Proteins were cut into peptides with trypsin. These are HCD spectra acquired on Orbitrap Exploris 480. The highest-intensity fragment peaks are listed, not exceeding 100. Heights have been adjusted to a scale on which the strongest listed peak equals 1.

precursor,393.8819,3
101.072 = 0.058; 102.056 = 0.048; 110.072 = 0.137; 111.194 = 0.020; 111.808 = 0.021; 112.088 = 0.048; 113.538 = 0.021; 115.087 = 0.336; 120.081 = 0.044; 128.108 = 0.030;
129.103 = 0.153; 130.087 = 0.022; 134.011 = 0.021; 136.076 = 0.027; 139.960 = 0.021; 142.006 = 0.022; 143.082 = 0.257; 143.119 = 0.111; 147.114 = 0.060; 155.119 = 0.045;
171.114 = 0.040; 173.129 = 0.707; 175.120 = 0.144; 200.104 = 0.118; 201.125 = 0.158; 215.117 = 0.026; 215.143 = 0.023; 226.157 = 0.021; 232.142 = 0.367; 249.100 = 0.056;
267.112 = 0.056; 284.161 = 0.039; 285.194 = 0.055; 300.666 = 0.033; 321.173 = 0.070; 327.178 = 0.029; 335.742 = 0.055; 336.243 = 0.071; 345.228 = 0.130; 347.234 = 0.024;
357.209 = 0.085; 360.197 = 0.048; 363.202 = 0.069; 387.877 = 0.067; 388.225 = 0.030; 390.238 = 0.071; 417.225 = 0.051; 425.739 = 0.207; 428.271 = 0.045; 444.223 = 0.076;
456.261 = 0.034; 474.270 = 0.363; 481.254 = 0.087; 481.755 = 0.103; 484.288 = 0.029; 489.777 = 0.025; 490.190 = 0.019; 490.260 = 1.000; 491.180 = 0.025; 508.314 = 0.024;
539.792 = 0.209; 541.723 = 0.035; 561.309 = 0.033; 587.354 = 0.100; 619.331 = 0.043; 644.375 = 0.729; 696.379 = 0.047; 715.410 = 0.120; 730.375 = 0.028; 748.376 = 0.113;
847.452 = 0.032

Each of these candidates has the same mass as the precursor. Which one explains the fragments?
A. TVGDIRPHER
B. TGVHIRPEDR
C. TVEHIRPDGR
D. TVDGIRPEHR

C - TVEHIRPDGR. The number of matched b and y ions is 4 for A, 2 for B, 9 for C and 4 for D.

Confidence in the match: 0.99
Assignments: {"y8++": 490.260, "a2": 173.129, "y2": 232.142, "y9++": 539.792, "y7++": 425.739, "b2": 201.125, "y1": 175.120, "imm. H": 110.072, "y8-H2O++ iso1": 481.755, "y8-H2O++": 481.254, "y6++": 357.209, "y4": 444.223, "precursor-H2O+++": 387.877, "internal EH-H2O": 249.100, "internal EH": 267.112, "y7-NH3++": 417.225, "imm. R-NH3": 112.088, "imm. E": 102.056, "b6-NH3++": 360.197, "y6-NH3": 696.379, "y7+++": 284.161, "y5++": 300.666, "y8+++": 327.178, "y2-NH3": 215.117}